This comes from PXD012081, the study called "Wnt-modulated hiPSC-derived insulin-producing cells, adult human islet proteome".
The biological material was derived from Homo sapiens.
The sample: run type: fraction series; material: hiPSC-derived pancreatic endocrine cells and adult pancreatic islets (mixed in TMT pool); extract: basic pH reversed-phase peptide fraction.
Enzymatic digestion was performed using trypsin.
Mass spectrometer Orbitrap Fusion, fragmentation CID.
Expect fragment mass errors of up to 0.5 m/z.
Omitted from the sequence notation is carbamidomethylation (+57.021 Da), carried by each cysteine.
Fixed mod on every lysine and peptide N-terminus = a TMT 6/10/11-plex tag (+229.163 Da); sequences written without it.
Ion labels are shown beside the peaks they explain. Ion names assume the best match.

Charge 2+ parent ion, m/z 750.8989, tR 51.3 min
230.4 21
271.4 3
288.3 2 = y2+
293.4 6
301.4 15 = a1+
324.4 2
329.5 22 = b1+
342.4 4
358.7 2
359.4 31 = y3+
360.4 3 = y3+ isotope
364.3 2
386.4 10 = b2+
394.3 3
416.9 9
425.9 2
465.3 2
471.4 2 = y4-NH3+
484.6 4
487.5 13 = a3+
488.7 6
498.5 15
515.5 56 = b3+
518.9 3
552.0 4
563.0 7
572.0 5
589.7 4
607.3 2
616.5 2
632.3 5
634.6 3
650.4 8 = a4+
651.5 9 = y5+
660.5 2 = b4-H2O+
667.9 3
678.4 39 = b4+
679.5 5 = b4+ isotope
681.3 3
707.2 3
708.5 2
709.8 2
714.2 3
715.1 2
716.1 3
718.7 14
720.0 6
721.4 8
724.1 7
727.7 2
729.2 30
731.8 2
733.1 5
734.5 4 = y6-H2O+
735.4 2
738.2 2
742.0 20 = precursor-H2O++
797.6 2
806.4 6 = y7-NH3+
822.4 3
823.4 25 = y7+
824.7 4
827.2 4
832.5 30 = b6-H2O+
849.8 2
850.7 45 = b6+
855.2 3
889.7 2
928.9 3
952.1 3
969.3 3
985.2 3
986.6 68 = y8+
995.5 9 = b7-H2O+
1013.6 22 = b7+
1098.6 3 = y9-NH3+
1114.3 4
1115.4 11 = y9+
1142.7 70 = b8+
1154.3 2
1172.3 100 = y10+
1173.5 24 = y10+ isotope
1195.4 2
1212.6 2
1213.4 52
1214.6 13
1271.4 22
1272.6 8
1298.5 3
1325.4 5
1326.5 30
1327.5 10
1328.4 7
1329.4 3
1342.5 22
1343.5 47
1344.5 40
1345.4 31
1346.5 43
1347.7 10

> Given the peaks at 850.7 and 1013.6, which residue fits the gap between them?
The interval measures 162.9 and matches tyrosine (Y), residue mass 163.1.

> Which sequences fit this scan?
VGEYATYEAIR (secure)

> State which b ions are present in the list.
b1, b2, b3, b4, b6, b7 and b8.